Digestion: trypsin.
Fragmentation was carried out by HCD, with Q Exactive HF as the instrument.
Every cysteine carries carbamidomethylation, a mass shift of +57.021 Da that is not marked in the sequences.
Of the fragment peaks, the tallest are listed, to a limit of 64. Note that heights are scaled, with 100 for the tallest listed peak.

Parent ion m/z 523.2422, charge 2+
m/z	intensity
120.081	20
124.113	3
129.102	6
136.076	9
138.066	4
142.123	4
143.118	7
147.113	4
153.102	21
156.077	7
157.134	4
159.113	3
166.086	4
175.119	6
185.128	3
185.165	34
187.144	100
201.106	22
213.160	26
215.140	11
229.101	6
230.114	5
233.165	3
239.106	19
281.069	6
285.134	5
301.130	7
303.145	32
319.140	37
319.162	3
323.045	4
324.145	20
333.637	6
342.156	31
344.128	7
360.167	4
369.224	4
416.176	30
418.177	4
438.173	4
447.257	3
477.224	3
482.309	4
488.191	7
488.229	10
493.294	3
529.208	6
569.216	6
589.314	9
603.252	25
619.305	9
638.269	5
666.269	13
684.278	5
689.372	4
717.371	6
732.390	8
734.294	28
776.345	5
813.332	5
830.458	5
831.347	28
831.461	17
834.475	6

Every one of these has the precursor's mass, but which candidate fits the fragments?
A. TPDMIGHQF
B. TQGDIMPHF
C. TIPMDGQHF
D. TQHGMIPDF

C, which is TIPMDGQHF.

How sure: 99%
Annotation: 120.081 = imm. F, 166.086 = y1, 187.144 = a2, 215.140 = b2, 285.134 = y2-H2O, 303.145 = y2, 344.128 = PMD internal, 416.176 = y7++, 438.173 = DGQH internal, 488.229 = y4, 529.208 = PMDGQ internal, 603.252 = y5, 666.269 = PMDGQH internal, 734.294 = y6, 813.332 = y7-H2O, 831.347 = y7